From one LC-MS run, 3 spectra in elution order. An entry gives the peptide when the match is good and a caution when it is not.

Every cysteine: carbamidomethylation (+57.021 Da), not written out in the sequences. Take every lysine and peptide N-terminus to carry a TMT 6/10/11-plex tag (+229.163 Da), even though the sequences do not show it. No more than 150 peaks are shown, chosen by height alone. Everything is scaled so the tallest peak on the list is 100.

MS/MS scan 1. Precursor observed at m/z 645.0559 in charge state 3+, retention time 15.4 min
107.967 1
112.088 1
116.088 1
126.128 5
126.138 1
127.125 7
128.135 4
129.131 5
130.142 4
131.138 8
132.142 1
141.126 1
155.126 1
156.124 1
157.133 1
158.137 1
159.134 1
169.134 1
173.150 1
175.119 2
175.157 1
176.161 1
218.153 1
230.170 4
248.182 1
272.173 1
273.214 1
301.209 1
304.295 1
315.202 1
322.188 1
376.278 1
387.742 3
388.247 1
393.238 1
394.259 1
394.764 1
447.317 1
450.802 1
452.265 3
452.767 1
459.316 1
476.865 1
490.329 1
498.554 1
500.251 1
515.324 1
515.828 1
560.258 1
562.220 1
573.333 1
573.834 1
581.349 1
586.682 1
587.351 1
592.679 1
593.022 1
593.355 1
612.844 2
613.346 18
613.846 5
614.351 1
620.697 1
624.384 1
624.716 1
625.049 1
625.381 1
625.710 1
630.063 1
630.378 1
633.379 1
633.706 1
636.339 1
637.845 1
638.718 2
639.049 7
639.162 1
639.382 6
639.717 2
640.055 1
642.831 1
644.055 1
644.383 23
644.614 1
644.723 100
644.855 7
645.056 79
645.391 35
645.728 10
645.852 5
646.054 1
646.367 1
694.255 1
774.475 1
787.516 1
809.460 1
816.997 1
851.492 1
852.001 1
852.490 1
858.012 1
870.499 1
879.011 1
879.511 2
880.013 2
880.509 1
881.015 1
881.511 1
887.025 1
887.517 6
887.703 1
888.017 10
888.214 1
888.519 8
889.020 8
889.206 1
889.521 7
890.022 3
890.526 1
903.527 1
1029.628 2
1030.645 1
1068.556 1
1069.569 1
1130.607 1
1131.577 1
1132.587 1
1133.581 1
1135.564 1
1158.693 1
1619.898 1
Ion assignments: 175.119 (y1 +R); 774.475 (y4 +QNK); 387.742 (y4^2); 903.527 (y5 +E); 452.265 (y5^2); 573.333 (y7^2 +IE); 637.845 (y8^2 +E); 301.209 (b1 +A); 787.516 (b3 +KE); 394.259 (b3^2); 450.802 (b4^2 +I); 1029.628 (b5 +E); 515.324 (b5^2); 1158.693 (b6 +E); 879.511 (b9^2 +QNK); 315.202 (y3-NH3^2); 273.214 (a1); 638.718 (prec-H2O^3); 639.049 (prec-NH3^3); 644.723 (prec^3); 112.088 (imm(R-NH3)); 230.170 (cleaved tag); 126.128 (reporter ion); 127.125 (reporter ion); 128.135 (reporter ion); 129.131 (reporter ion); 130.142 (reporter ion); 131.138 (reporter ion); 132.142 (reporter ion+i); 388.247 (y4^2+i); 394.764 (b3^2+i); 452.767 (y5^2+i); 515.828 (b5^2+i); 573.834 (y7^2+i); 639.382 (prec-NH3^3+i); 639.717 (prec-NH3^3+2i); 640.055 (prec-NH3^3+3i); 645.056 (prec^3+i); 645.391 (prec^3+2i); 645.728 (prec^3+3i); 880.013 (b9^2+i); 880.509 (b9^2+2i); 881.015 (b9^2+3i)
Best match: AKEIEEQNKR isolated at M+1 (prob. 0.98)
Formula: C75[13C]12H149N20[15N]3O25; Calculated monoisotopic mass: 1931.1409 Da

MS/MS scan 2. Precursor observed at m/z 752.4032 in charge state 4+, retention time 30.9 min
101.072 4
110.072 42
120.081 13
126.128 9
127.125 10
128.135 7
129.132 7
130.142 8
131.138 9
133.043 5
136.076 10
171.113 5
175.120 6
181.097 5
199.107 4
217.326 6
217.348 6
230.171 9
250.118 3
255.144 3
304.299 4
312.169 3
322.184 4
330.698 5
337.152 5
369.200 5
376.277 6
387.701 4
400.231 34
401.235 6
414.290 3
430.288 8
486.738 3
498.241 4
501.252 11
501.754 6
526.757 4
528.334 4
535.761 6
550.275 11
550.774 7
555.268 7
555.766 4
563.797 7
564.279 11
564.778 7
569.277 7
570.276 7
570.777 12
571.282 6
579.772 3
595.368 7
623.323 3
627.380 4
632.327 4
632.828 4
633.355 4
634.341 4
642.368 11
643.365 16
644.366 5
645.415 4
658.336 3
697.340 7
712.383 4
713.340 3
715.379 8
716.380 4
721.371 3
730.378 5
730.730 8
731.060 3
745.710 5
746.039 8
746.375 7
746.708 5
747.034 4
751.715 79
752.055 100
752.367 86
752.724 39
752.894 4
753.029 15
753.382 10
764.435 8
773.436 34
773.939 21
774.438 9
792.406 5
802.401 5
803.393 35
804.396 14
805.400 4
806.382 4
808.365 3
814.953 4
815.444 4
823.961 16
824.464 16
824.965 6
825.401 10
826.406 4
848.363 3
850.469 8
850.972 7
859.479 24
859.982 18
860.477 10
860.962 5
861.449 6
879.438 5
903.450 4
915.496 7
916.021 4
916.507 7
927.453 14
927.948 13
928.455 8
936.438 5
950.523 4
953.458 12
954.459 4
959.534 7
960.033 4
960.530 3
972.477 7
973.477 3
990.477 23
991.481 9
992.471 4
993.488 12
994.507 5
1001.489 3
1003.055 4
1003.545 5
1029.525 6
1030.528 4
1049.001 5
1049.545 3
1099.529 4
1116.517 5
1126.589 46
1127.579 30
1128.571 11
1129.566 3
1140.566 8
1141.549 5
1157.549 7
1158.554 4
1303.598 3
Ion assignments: 376.277 (y1 +K); 595.368 (y6^2); 916.507 (y12^2); 414.290 (b2 +AI); 528.334 (b3 +N); 643.365 (b4 +D); 803.393 (b5 +C); 1001.489 (b7 +PT); 815.444 (y5-NH3); 1157.549 (b9-H2O); 101.072 (imm(Q)); 133.043 (imm(C(cam))); 230.171 (cleaved tag); 126.128 (reporter ion); 127.125 (reporter ion); 128.135 (reporter ion); 129.132 (reporter ion); 130.142 (reporter ion); 131.138 (reporter ion); 644.366 (b4+i); 804.396 (b5+i); 805.400 (b5+2i); 1158.554 (b9-H2O+i)
Best match: AINDCPTSSLATP(+15.99)EDKEQAQK (prob. 0.35)

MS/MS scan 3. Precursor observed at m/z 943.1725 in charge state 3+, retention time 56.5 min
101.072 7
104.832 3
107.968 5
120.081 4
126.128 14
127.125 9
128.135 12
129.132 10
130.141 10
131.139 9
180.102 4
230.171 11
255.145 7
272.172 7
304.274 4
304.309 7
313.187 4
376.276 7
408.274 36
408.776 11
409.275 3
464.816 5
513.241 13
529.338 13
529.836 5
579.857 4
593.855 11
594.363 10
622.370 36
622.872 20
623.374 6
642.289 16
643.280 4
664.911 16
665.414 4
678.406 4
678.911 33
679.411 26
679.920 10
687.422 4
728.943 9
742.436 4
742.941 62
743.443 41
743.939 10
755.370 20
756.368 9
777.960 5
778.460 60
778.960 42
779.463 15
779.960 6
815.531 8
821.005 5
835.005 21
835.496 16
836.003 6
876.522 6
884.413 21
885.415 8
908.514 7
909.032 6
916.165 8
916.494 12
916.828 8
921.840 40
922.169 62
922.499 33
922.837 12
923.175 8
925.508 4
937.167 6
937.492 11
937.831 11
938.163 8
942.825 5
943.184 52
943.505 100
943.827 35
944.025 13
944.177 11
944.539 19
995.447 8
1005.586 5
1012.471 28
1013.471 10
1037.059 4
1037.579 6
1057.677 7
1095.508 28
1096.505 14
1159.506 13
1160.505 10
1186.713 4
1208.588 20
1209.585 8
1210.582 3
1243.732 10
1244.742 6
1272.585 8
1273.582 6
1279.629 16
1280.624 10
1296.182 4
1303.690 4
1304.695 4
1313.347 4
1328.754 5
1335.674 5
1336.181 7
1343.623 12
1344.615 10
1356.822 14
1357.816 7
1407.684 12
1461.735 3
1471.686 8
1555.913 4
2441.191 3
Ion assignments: 272.172 (y2 +PR); 513.241 (y5 +DGS(-18.01)); 642.289 (y6 +E); 755.370 (y7 +L); 884.413 (y8 +E); 1012.471 (y9 +Q); 1159.506 (y10 +M(+15.99)); 1272.585 (y11 +L); 1343.623 (y12 +A); 1471.686 (y13 +Q); 815.531 (b3 +LKD); 408.274 (b3^2); 464.816 (b4^2 +L); 1057.677 (b5 +E); 529.338 (b5^2); 1186.713 (b6 +E); 593.855 (b6^2); 1243.732 (b7 +G); 622.370 (b7^2); 1356.822 (b8 +I); 678.911 (b8^2); 742.941 (b9^2 +Q); 1555.913 (b10 +A); 778.460 (b10^2); 835.005 (b11^2 +L); 908.514 (b12^2 +M(+15.99)); 1037.059 (b14^2 +QE); 255.145 (y2-NH3); 995.447 (y9-NH3); 1095.508 (y10-CH4SO); 1208.588 (y11-CH4SO); 1279.629 (y12-CH4SO); 1407.684 (y13-CH4SO); 921.840 (prec-CH4SO^3); 937.167 (prec-H2O^3); 313.187 (internal-IQA); 101.072 (imm(Q)); 230.171 (cleaved tag); 126.128 (reporter ion); 127.125 (reporter ion); 128.135 (reporter ion); 129.132 (reporter ion); 130.141 (reporter ion); 131.139 (reporter ion); 408.776 (b3^2+i); 409.275 (b3^2+2i); 529.836 (b5^2+i); 622.872 (b7^2+i); 623.374 (b7^2+2i); 679.411 (b8^2+i); 743.443 (b9^2+i); 743.939 (b9^2+2i); 756.368 (y7+i); 778.960 (b10^2+i); 779.463 (b10^2+2i); 779.960 (b10^2+3i); 885.415 (y8+i); 922.169 (prec-CH4SO^3+i); 922.499 (prec-CH4SO^3+2i); 922.837 (prec-CH4SO^3+3i); 1013.471 (y9+i); 1096.505 (y10-CH4SO+i); 1160.505 (y10+i); 1209.585 (y11-CH4SO+i); 1210.582 (y11-CH4SO+2i); 1244.742 (b7+i); 1273.582 (y11+i); 1280.624 (y12-CH4SO+i); 1357.816 (b8+i)
Best match: LKDLEEGIQALM(+15.99)QELEDGS(-18.01)PR (prob. 0.50) or LKDLEEGIQALM(+15.99)QELED(-18.01)GSPR (prob. 0.40)
The doubt is over which residue is modified.

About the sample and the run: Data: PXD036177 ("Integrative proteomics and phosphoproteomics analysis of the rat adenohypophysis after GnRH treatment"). Sample species: Rattus norvegicus. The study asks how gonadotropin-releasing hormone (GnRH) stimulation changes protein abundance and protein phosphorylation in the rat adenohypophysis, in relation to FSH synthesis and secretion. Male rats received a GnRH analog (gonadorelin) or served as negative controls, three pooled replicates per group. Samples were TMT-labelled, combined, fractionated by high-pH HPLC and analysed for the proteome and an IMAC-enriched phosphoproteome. Sample details: material: adenohypophysis; multiplexed conditions: negative control and GnRH (gonadorelin) treated. Digest: trypsin. Which instrument and fragmentation? Q Exactive HF and HCD.